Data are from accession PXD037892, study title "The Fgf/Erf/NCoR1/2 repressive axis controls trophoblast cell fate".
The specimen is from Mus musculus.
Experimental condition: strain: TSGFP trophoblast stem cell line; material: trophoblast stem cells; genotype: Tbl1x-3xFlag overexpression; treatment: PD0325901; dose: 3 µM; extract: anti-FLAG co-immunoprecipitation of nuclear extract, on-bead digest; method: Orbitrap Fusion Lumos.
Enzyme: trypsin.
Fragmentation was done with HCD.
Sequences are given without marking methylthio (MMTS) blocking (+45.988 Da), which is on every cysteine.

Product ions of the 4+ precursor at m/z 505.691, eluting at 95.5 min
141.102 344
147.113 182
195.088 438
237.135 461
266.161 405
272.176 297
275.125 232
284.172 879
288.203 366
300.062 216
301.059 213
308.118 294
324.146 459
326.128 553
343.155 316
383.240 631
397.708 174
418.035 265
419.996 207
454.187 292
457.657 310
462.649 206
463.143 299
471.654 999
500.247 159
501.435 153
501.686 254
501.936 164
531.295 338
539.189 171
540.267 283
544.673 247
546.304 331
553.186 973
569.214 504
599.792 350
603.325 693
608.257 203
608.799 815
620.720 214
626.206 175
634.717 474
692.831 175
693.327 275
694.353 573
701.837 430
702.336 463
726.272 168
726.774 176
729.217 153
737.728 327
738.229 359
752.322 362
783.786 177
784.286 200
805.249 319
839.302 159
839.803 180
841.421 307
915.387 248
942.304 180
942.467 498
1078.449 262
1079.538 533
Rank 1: HGMQDCSHYYCGYVHK
Estimated confidence: 0.99
Other candidates: none
Monoisotopic mass: 2018.7354 Da | Matched intensity: 59% | Bonds covered: 13 of 15 | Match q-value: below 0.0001 | Protein match: Probable helicase senataxin (Setx, A2AKX3) | Location: 1804-1819 | Organism: Mus musculus | Observed mass: 2018.735 Da | Residues the ladder does not order: H1-G2, C6-S7
Peak assignments:
y1: 147.11
y2: 284.17
y3: 383.24
y4: 546.30
y5: 603.33
y6: 752.32
y7: 915.39
y8: 1078.45
y9²⁺: 608.26
y11²⁺: 726.27
y12²⁺: 783.79
b2: 195.09
b3: 326.13
b4: 454.19
b5: 569.21
b7: 805.25
b8: 942.30
b8²⁺: 471.65
b9²⁺: 553.19
b10²⁺: 634.72
b12²⁺: 737.73
y2-H2O: 266.16
y13-NH3²⁺: 839.30
b3-H2O: 308.12
b8-H2O²⁺: 462.65
b8-NH3²⁺: 463.14
b9-NH3²⁺: 544.67
b10-NH3²⁺: 626.21
b12-NH3²⁺: 729.22
p-NH3⁴⁺: 501.44
internal VH: 237.14
p-NH3⁴⁺ isotope: 501.69
p-NH3⁴⁺ 2nd isotope: 501.94
y11²⁺ isotope: 726.77
b12²⁺ isotope: 738.23
y12²⁺ isotope: 784.29
y13-NH3²⁺ isotope: 839.80